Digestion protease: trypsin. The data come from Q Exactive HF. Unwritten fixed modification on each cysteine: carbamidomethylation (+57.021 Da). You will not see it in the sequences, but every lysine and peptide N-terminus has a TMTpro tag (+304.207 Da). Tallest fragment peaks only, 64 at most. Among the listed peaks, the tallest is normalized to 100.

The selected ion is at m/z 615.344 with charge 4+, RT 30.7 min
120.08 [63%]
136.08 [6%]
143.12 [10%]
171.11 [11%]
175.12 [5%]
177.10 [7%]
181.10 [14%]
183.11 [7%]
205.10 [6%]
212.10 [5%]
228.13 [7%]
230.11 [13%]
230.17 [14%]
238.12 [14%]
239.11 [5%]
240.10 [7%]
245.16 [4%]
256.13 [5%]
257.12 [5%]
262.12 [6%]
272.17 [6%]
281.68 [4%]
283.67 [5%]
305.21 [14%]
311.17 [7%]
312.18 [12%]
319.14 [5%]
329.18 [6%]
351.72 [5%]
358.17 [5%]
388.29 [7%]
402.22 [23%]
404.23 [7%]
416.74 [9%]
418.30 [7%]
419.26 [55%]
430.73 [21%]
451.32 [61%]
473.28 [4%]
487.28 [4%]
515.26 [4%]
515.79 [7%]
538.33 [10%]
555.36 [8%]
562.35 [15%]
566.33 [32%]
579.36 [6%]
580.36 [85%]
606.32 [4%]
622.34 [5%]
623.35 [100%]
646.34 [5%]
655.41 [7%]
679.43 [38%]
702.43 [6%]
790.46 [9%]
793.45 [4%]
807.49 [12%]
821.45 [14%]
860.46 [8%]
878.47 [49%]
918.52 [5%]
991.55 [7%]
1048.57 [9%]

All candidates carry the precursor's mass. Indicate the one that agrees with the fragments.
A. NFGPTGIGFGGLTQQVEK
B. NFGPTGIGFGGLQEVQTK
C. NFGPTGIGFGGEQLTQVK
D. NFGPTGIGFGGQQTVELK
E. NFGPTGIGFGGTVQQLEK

Answer: A
Compare the matched b and y ions: 12 for A, 9 for B, 9 for C, 9 for D and 10 for E.

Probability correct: 99%
Identified fragments: 623.35: b3, 580.36: y2, 120.08: imm(F), 451.32: y1, 419.26: b1, 878.47: b6, 679.43: y3, 566.33: b2, 562.35: y2-H2O, 305.21: whole tag, 821.45: b5, 238.12: int(GPT-H2O), 230.11: int(TQ), 807.49: y4, 171.11: int(GI), 538.33: a2, 143.12: int(GI-CO), 1048.57: b8, 790.46: y4-NH3, 860.46: b6-H2O, 177.10: int(FG-CO), 991.55: b7, 228.13: int(QV), 262.12: int(GFG), 329.18: int(TGIG), 205.10: int(FG), 358.17: int(TQQ), 257.12: int(QQ), 212.10: int(TQ-H2O), 319.14: int(GFGG), 256.13: int(GPT), 918.52: y15^2+, 281.68: y2-H2O^2+, 793.45: a5, 606.32: b3-NH3